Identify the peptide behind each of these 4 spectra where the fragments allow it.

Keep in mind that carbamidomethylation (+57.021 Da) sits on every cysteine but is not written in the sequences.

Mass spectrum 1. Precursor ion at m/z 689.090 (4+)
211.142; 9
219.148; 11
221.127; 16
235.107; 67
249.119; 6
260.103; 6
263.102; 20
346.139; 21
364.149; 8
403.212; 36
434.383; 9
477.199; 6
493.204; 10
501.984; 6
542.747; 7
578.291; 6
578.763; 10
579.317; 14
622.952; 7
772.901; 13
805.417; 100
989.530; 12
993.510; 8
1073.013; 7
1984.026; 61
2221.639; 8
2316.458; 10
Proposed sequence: DFTFVCPTELHAFQAALPEFEKR
Probability correct: 90%
Elemental formula: C127H185N31O36S
Share of listed intensity explained: 75%
Observed mass: 2752.331 Da
Residues whose order the peaks leave open: D1-F2, F4-C6, P7-A15, A16-L17, P18-E19, F20-R23
Fragment matches: y6 at 805.417, a2 at 235.107, y17 at 1984.026, y6++ at 403.212, b3-H2O at 346.139, b2 at 263.102, y4 at 579.317, y8 at 989.530, b4-H2O at 493.204, int. LP at 211.142, b3 at 364.149, int. VC at 260.103, int. PTELH at 578.291

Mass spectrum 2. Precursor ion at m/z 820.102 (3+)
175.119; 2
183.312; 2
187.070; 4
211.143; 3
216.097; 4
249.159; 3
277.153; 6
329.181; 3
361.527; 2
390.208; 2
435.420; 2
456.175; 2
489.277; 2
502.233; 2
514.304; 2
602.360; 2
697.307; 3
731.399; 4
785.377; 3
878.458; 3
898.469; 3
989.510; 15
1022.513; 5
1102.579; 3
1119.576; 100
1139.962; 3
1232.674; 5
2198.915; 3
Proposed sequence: GESVQNVALSQILPSGFEIVNTR
Probability correct: 99%
Elemental formula: C107H176N30O36
Share of listed intensity explained: 73%
Observed mass: 2457.284 Da
Residues whose order the peaks leave open: G1-E2, S3-A8, S10-L13, S15-F17, N21-T22
Fragment matches: y10 at 1119.576, y9 at 1022.513, y6 at 731.399, int. SQ at 216.097, b2 at 187.070, int. LSQ at 329.181, b7-NH3 at 697.307, b8 at 785.377, b9 at 898.469, int. LP at 211.143, y5 at 602.360, y3 at 390.208, y4 at 489.277, y1 at 175.119

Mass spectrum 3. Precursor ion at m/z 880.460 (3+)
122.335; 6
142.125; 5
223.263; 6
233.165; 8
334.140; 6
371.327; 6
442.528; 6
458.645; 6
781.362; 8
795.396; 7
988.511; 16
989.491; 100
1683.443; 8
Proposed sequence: ELCTANGILLIFDEVMTGFRLAR
Probability correct: 60%
Observed mass: 2638.358 Da
Fragment matches: none

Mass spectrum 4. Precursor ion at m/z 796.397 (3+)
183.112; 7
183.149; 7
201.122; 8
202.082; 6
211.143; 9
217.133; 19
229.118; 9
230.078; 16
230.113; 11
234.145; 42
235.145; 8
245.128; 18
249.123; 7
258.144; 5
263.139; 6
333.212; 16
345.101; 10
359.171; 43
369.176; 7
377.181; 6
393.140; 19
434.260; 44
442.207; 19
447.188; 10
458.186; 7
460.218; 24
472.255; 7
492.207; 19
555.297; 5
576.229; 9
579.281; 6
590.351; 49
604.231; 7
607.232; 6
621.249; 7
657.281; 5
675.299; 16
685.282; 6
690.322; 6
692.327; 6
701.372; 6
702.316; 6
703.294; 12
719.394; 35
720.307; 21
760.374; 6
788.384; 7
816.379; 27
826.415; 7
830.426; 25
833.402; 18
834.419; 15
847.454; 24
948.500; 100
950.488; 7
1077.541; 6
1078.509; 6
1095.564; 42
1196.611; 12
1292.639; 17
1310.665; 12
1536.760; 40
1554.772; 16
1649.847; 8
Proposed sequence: LDNNYVLPFNTFTQEGVTVSK at M+1
Probability correct: 90%
Elemental formula: C108H164N26O35
Share of listed intensity explained: 69%
Observed mass: 2386.169 Da (M+1 peak)
Residues whose order the peaks leave open: L1-D2, N3-L7, P8-F9, G16-V17, S20-K21
Fragment matches: y9 at 948.500, y6 at 590.351, y4 at 434.260, int. PFN at 359.171, y10 at 1095.564, y2 at 234.145, y14-H2O at 1536.760, y7 at 719.394, y8-NH3 at 830.426, int. PFNT at 460.218, y8 at 847.454, int. PF-CO at 217.133, int. PF at 245.128, y12-H2O at 1292.639, int. DN at 230.078, y3 at 333.212, y14 at 1554.772, y12 at 1310.665, y11 at 1196.611, int. TQ at 230.113, b2 at 229.118, int. LP at 211.143, int. YV-CO at 235.145, a2 at 201.122, y15-H2O at 1649.847, int. LPFN at 472.255, int. LP-CO at 183.149, int. TF at 249.123, int. DN-CO at 202.082, int. YV at 263.139, b6-NH3 at 702.316, int. NYV at 377.181, int. GVT at 258.144

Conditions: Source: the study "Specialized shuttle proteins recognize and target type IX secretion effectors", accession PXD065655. Source species: Flavobacterium johnsoniae. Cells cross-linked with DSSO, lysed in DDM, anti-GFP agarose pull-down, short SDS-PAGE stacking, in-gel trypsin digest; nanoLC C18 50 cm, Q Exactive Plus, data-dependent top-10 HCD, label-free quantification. Proteolysis: trypsin. Analysis was carried out on Q Exactive Plus. The peak lists were processed by MaxQuant, which moves fragments of known charge to their 1+ m/z.